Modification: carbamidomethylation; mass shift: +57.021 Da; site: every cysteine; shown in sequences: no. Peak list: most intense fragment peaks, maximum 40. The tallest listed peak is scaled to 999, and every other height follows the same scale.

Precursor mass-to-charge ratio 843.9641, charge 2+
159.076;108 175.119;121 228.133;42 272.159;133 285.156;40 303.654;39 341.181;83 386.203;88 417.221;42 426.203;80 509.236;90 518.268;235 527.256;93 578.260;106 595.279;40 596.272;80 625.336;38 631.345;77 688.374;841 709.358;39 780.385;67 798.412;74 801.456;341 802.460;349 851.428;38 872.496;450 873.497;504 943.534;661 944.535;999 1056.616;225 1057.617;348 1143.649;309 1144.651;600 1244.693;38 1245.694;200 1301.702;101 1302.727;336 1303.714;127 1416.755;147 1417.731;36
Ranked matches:
#1 TGLNGTSIAAIGITNQR | 99%
Modified residues: none
Calculated monoisotopic mass: 1685.9060 Da
Matched intensity: 48%
Bond coverage: 13 of 16
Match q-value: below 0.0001
Measured neutral mass: 1685.914 Da
Stretches of unproven order: T1-G2, G12-I13, N15-Q16
Assigned peaks:
- y(1), 175.119
- y(3), 417.221
- y(4), 518.268
- y(6), 688.374
- y(7), 801.456
- y(8), 872.496
- y(9), 943.534
- y(10), 1056.616
- y(11), 1143.649
- y(12), 1244.693
- b(2), 159.076
- b(3), 272.159
- b(4), 386.203
- internal-LN, 228.133
- internal-GLN, 285.156
- y(7) 13C, 802.460

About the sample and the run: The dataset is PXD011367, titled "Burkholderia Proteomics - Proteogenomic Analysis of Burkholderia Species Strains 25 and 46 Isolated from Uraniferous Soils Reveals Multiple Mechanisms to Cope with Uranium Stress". Sample species: Burkholderia sp. H5.7(2011). Cell pellets lysed in SDS buffer with freeze-thaw and bead beating; SDS-PAGE lanes cut into four sections, in-gel trypsin digestion; nanoLC C18 60 min gradient, Q Exactive HF data-dependent MS/MS; three technical replicates. Sample conditions: strain: SRS-46; genome: SAMN08567954; material: cells; treatment: uranyl nitrate; dose: 1000 µM uranium; time: 1 day; medium: 4 M medium with 0.04% yeast extract. Cleaved with trypsin.